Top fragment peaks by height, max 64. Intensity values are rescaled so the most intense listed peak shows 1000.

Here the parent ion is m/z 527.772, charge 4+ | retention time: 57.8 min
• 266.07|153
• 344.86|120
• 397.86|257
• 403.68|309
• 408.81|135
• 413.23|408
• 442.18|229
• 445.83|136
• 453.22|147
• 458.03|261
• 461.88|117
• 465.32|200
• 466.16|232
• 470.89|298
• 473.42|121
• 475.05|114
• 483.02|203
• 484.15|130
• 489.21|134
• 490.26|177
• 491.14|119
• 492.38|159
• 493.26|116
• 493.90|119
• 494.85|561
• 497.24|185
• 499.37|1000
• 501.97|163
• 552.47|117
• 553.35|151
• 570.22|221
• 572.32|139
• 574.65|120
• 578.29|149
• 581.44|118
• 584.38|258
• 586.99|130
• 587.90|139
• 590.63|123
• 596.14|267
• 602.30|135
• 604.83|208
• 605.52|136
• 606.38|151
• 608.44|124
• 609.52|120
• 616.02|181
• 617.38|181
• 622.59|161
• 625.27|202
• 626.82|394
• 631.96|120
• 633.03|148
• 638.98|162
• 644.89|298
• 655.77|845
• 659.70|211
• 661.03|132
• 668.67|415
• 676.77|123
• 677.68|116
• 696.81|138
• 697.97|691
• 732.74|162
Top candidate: DDKNWIKHTLTWQHKTG - high, 99%
Molecular formula: C95H142N28O27
Monoisotopic mass: 2107.0599 Da
Intensity explained: 14%
Cleavages seen: 5 of 16
Protein: Probable succinate dehydrogenase [ubiquinone] flavoprotein subunit, mitochondrial (sdh1, Q9UTJ7)
Position in protein: 595-611
Species: Schizosaccharomyces pombe
Precursor neutral mass: 2107.059 Da
Residues the ladder does not order: D1-I6, H8-T11, H14-G17
Fragment ions:
mz,ion
403.68,y10+++
442.18,y4
570.22,y5
604.83,y10++
626.82,b10++ or y15+++
668.67,y11++
676.77,b11++

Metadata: The specimen is from Schizosaccharomyces pombe OY26. The study compares proteases alternative to trypsin (elastase, AspN, GluC, chymotrypsin, proteinase K), alone or in sequential digestion with trypsin, for protein identification and sequence coverage in fission yeast whole cell lysates. The runs deposited here are replicate digests of one lysate with AspN or GluC. Sample details: strain: oy26; material: whole cell lysate; extract: in-gel digest with AspN. Enzyme used for proteolysis: Asp-N. Data were collected with CID fragmentation on LTQ Orbitrap Elite. Low-resolution MS/MS; allow 0.5 m/z on fragment masses.